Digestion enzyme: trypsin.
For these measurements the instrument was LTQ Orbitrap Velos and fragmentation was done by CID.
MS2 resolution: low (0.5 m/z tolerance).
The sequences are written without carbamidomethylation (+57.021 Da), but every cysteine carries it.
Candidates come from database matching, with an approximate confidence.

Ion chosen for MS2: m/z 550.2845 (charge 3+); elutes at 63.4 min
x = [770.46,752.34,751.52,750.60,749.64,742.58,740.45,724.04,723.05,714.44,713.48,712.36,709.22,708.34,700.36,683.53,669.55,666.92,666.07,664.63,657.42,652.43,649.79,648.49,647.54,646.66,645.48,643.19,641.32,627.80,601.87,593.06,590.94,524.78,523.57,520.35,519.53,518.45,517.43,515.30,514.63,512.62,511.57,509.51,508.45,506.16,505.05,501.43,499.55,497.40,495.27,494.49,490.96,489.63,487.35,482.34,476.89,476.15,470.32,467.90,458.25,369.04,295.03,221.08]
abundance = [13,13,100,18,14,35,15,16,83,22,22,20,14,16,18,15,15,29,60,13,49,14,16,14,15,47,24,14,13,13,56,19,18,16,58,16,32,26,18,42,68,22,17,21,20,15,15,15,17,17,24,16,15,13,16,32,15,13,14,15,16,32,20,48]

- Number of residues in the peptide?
  Peptide length = 14 residues.

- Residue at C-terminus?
  That is lysine (K).

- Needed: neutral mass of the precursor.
  In daltons, 1647.832, from (m/z − 1.00728) × 3.

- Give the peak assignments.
  669.55 y5, 770.46 y6, 601.87 y10^2, 723.05 y12^2, 751.52 y13^2, 490.96 b9^2

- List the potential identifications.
  FGLESHAHTIQICK[Label:13C(6)15N(2)]
Match probability: 0.99

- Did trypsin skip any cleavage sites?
  It has none.

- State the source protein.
  ATP-binding cassette sub-family F member 1 (ABCF1, Q8NE71), residues 729 to 742.